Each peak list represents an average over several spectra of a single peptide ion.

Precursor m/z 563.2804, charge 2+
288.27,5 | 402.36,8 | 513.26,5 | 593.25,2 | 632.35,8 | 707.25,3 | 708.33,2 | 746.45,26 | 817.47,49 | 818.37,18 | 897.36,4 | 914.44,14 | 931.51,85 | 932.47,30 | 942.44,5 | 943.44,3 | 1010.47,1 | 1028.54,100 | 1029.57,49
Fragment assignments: 288.27 [y2] | 746.45 [y6] | 817.47 [y7] | 931.51 [y8] | 1028.54 [y9] | 914.44 [y8-NH3] | 1010.47 [y9-H2O] | 593.25 [b6-NH3] | 707.25 [b7-H2O] | 818.37 [y7 isotope] | 932.47 [y8 isotope] | 1029.57 [y9 isotope]
Call: PPNADDDLLR (confident)
Chemical formula: C47H76N14O18; Monoisotopic mass: 1124.5462 Da; Bond coverage: 5 of 9; Protein: Tryptophan synthase alpha chain (trpA, P0A877); Residues: 155-164

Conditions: Sample source (organism): Escherichia coli. MS2 fragmentation method: HCD. Fragments were measured at unit resolution, so match them within 0.5 m/z.